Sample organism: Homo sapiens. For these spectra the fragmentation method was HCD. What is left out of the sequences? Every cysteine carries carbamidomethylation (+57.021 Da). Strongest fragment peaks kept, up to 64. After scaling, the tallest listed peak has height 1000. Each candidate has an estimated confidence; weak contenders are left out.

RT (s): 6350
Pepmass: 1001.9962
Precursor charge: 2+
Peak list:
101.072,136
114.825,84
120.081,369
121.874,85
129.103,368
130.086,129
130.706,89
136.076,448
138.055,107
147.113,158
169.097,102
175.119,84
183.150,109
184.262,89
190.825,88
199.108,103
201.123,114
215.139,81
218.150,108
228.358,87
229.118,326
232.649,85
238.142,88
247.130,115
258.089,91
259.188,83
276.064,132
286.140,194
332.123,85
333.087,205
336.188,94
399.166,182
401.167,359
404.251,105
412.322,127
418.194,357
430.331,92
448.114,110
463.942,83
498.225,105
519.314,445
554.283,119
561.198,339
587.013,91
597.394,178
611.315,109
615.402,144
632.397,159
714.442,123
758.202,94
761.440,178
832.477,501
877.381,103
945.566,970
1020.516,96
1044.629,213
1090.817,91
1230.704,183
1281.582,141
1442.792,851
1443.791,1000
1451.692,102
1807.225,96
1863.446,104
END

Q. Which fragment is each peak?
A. 147.11 is y1 +K, 218.15 is y2 +A, 519.31 is y5 +STL, 632.40 is y6 +I, 761.44 is y7 +E, 832.48 is y8 +A, 945.57 is y9 +L, 1044.63 is y10 +V, 1230.70 is y11 +W, 1442.79 is y13 +PD, 286.14 is b3 +GDL, 401.17 is b4 +D, 561.20 is b5 +C, 129.10 is y1-H2O, 130.09 is y1-NH3, 201.12 is y2-NH3, 399.17 is int PDW, 611.32 is int PDWVL, 1443.79 is y13 M+1

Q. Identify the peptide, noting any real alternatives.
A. GDLDCPDWVLAEISTLAK
Assignment confidence: 0.99